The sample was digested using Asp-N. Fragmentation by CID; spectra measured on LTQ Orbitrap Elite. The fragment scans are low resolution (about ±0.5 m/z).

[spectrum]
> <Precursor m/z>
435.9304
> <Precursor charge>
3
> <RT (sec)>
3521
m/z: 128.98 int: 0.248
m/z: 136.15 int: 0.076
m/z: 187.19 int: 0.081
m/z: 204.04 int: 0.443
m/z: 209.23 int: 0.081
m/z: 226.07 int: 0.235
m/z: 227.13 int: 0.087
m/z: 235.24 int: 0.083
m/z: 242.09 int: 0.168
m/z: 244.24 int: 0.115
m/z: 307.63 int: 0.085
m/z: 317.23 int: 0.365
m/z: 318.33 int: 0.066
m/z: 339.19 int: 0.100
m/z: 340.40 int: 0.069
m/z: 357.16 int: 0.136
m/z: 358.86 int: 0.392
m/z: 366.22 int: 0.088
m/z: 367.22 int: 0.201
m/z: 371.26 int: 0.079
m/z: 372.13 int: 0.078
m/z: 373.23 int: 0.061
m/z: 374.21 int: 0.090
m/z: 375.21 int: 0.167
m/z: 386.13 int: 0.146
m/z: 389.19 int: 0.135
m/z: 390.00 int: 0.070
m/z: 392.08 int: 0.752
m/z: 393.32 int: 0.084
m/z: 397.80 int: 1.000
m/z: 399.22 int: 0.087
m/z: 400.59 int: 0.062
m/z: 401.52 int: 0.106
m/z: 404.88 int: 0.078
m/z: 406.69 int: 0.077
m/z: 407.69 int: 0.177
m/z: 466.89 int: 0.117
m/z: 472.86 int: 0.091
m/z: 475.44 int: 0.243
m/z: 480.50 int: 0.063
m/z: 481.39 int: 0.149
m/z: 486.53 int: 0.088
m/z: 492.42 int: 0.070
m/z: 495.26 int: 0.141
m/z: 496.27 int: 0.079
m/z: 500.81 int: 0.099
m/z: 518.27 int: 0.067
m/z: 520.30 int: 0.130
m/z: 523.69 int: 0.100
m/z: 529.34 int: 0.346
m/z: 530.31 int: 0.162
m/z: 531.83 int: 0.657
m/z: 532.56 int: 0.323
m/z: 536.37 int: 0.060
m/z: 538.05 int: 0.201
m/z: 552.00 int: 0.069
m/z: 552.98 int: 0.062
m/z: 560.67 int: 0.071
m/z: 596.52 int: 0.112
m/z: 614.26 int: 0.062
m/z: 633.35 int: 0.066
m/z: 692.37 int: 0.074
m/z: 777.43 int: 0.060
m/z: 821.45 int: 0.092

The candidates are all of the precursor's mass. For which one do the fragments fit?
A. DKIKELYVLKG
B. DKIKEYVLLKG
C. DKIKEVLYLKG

DKIKEYVLLKG, choice B.

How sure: high
Peak assignments:
m/z 136.15: Y immonium
m/z 204.04: y2
m/z 226.07: b2-H2O
m/z 244.24: b2
m/z 307.63: b5^2
m/z 317.23: y3
m/z 339.19: b3-H2O
m/z 357.16: b3
m/z 389.19: b6^2
m/z 397.80: y10^3
m/z 475.44: y8^2
m/z 495.26: b8^2
m/z 529.34: y5
m/z 530.31: y5 M+1
m/z 531.83: y9^2
m/z 552.00: b9^2
m/z 614.26: b5
m/z 692.37: y6
m/z 777.43: b6
m/z 821.45: y7